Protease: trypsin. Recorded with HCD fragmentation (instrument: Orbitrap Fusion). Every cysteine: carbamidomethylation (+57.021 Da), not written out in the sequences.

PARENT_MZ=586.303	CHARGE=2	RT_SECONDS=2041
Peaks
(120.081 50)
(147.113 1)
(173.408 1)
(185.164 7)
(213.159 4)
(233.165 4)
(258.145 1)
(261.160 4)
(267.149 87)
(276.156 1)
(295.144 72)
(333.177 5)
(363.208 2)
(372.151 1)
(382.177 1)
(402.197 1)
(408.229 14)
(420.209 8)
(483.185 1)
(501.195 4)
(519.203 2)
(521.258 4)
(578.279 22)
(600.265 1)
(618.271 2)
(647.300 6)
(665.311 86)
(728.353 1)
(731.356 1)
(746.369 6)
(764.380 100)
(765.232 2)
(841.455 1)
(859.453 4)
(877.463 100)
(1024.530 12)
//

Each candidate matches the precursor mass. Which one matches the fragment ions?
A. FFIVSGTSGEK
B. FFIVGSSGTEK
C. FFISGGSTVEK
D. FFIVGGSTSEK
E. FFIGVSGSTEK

A, which is FFIVSGTSGEK.

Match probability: 99%
Labelled peaks:
ion	m/z
imm. F	120.081
y1	147.113
int(IV-CO)	185.164
int(IV)	213.159
int(FI-CO)	233.165
y2-H2O	258.145
int(FI)	261.160
a2	267.149
y2	276.156
b2	295.144
y3	333.177
y4-H2O	402.197
b3	408.229
y4	420.209
y5	521.258
y6	578.279
y7-H2O	647.300
y7	665.311
y8-H2O	746.369
y8	764.380
y9-H2O	859.453
y9	877.463
y10	1024.530